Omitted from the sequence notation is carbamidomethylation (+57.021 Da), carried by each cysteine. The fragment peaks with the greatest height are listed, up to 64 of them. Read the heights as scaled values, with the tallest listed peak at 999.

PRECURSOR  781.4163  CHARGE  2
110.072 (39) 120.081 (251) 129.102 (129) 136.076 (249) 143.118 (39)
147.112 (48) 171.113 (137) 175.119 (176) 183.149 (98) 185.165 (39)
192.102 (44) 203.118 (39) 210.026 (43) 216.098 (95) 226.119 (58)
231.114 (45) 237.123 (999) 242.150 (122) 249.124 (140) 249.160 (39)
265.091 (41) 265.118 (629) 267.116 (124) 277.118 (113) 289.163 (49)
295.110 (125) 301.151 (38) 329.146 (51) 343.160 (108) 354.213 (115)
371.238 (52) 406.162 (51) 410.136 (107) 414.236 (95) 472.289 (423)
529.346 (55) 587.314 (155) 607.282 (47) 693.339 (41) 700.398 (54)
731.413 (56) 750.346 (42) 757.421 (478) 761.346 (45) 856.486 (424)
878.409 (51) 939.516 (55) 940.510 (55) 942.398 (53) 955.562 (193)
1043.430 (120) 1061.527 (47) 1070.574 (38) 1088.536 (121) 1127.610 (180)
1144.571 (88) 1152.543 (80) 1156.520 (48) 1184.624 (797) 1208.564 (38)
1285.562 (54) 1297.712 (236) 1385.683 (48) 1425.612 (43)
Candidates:
1. TYIGGDVVGIDTPVR, probability 99%
PTMs: none | Molecular formula: C69H112N18O23 | Calculated monoisotopic mass: 1560.8148 Da | Intensity explained: 64% | Bonds covered: 12 of 14 | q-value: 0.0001 | Organism: Phaeocystis antarctica | Neutral mass: 1560.818 Da
Marked peaks: {"136.076": "imm(Y)", "143.118": "int. IG-CO", "171.113": "int. IG", "175.119": "y1", "237.123": "a2", "265.118": "b2", "329.146": "int. GGDV", "343.160": "int. IGGD", "354.213": "y3-NH3", "371.238": "y3", "472.289": "y4", "587.314": "y5", "700.398": "y6", "757.421": "y7", "856.486": "y8", "955.562": "y9", "1070.574": "y10", "1127.610": "y11", "1184.624": "y12", "1297.712": "y13"}

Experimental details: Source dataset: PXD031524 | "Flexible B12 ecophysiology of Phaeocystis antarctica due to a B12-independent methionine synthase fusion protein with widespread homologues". Taxon: Phaeocystis antarctica. The study examines how the Antarctic haptophyte Phaeocystis antarctica responds to a matrix of iron and vitamin B12 conditions, testing whether it requires B12. Cultures were analysed by label-free shotgun proteomics with proteogenomics, which detected a B12-independent methionine synthase fusion protein (MetE-fusion). The peptides result from digestion with trypsin. Instrument of acquisition: Q Exactive.